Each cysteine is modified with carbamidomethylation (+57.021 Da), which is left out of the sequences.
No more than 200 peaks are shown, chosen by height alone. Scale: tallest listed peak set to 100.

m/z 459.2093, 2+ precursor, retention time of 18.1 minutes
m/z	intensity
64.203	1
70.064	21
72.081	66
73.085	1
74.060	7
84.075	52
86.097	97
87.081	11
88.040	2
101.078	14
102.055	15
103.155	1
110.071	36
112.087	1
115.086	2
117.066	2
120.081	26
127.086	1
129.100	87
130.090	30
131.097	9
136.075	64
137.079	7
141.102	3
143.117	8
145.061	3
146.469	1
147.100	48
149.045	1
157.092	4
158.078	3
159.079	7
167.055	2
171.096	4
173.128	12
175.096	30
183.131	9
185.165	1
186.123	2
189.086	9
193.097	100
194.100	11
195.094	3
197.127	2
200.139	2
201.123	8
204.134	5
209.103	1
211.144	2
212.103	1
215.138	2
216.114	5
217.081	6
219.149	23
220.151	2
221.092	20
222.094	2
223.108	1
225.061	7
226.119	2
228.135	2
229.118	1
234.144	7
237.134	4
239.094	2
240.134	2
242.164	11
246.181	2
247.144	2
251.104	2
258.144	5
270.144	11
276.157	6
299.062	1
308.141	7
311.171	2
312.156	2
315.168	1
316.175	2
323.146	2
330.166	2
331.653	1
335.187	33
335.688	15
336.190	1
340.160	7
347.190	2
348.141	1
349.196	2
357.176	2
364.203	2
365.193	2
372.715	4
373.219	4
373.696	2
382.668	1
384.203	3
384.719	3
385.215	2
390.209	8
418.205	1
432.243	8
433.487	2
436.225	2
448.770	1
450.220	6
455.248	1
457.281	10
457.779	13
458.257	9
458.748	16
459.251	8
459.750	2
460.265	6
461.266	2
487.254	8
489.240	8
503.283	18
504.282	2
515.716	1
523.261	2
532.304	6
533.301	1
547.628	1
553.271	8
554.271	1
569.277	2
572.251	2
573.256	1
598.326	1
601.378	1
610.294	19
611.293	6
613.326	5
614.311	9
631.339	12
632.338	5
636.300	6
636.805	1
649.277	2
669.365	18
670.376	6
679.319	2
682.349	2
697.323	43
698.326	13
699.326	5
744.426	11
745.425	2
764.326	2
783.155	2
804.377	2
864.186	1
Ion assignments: 390.209 y3 | 553.271 y4 | 610.294 y5 | 697.323 y6 | 221.092 b2 | 679.319 y6-H2O | 340.160 y6-H2O^2+ | 193.097 a2 | 74.060 immonium T | 112.087 immonium R-NH3 | 136.075 immonium Y | 137.079 immonium Y isotope | 194.100 a2 isotope | 222.094 b2 isotope | 554.271 y4 isotope | 611.293 y5 isotope | 698.326 y6 isotope | 699.326 y6 2nd isotope
Leading candidate: GYSGYNTR
Reliability: secure, 98%
Other contenders: nothing close
Molecular formula: C39H56N12O14
Monoisotopic mass: 916.4039 Da
Explained intensity: 23%
Bond coverage: 4 of 7
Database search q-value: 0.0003
Order not fixed by the main ion series: G1-Y2, N6-R8
Further peaks fit a co-eluting peptide: SSLQAGVEK/2 at m/z 459.75, with 276.157 y2 | 432.243 y4 | 487.254 b5 | 503.283 y5 | 631.339 y6 | 744.426 y7

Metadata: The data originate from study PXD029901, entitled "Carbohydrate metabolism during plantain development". The sample was prepared from Musa AAB Group. Fruit pulp proteomes of two plantain banana cultivars were followed from bunch emergence to maturity to study starch and sugar synthesis and breakdown. Five plants per cultivar were sampled repeatedly, one fruit per plant, at successive weeks after bunch emergence (6 to 12 weeks analysed by proteomics), combined with metabolite quantification and flux modelling. Recorded for this sample: material: fruit pulp; extract: phenol extraction, ammonium acetate precipitation, tryptic digest. Digestion enzyme: trypsin. The data come from Q Exactive.